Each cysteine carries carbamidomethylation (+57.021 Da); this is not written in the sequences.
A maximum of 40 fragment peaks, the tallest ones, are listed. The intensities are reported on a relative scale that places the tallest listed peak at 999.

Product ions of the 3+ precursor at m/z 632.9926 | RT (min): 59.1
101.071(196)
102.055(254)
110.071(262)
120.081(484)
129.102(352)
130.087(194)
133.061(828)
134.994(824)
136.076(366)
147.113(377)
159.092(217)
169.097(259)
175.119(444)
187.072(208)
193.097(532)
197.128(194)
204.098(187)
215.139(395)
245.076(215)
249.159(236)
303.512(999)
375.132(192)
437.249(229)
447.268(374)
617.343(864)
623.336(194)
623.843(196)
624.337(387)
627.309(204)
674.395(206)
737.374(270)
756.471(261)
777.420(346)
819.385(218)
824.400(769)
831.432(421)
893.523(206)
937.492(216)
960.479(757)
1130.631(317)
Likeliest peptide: RIEAFVDELSNWYVR
Certainty: 99%
Lower-ranked matches: none found
Mods: none | Calculated mass: 1895.9530 Da | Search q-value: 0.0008 | From protein: Isoleucine--tRNA ligase (ileS, A0ABT6TJS1) | Measured neutral mass: 1895.956 Da
Peaks accounted for: 175.119 y1 | 437.249 y3 | 623.336 y4 | 737.374 y5 | 824.400 y6 | 937.492 y7 | 617.343 b5 | 831.432 b7 | 960.479 b8 | 627.309 parent-NH3+++ | 102.055 immonium E | 120.081 immonium F | 136.076 immonium Y | 159.092 immonium W

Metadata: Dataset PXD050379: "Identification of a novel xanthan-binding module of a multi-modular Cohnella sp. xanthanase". Species of origin: Cohnella sp. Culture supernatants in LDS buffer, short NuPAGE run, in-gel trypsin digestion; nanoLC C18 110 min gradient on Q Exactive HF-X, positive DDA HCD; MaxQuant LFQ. Experimental condition: strain: 56 VKM B-36720; genome: JAZDQE000000000; material: culture supernatant (secretome); extract: in-gel tryptic digest. Cleavage enzyme: trypsin. Precursors were fragmented using HCD.